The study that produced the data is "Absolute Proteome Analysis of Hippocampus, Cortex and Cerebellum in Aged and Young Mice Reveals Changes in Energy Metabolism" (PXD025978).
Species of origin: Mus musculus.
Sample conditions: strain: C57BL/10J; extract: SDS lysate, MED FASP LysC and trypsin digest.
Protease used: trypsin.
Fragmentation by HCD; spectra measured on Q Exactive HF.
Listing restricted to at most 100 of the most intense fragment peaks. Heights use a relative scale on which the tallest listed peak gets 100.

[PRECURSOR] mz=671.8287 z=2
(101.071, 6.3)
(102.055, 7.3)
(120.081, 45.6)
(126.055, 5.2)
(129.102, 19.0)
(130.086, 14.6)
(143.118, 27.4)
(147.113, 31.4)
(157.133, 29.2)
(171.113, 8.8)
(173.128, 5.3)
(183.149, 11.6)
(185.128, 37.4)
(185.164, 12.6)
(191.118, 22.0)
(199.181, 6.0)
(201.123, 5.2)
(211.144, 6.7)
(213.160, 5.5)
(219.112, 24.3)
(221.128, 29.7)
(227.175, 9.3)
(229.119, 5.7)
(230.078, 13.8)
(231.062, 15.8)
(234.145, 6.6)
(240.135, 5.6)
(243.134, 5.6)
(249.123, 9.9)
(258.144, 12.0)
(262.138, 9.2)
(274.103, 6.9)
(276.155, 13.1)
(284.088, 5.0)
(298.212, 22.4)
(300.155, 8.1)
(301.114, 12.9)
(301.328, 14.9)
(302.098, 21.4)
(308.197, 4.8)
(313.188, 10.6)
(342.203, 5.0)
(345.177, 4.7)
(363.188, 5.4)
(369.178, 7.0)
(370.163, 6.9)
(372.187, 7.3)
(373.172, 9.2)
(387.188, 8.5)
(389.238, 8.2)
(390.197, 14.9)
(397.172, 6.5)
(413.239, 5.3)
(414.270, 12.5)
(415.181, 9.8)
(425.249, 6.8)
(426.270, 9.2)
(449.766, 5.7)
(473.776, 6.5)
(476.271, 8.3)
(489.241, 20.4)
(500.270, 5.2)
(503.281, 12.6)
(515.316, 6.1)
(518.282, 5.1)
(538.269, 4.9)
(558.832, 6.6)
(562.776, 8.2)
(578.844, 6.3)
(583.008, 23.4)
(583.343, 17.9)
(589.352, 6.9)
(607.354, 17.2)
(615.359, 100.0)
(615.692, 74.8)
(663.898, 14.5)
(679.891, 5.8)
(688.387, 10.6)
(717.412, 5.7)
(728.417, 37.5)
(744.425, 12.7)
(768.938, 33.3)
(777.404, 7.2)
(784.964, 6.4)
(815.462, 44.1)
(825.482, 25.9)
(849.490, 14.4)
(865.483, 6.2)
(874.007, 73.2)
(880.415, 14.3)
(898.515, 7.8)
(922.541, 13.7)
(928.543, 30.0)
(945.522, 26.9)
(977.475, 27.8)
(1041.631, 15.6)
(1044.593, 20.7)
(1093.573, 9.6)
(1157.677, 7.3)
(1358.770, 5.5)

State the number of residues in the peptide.
Residues: 12.

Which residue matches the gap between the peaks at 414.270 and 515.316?
The gap is 101.046, which matches threonine (T), residue mass 101.048.

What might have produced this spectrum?
AFFPCFDTPAVK
ID confidence: very strong, 99%

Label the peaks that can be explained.
y1 147.113
y4 414.270
y5 515.316
y8 880.415
y9 977.475
y9 2+ 489.241
y10 2+ 562.776
b2 219.112
y1-H2O 129.102
y1-NH3 130.086
a2 191.118
Imm-F 120.081

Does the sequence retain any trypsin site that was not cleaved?
Zero missed sites.

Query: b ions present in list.
b2.

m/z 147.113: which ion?
At m/z 147.113 the ion is y1, which denotes the last residue (K), charge 1+.

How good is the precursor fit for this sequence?
Error +0.1 ppm vs. calculated m/z 671.8286.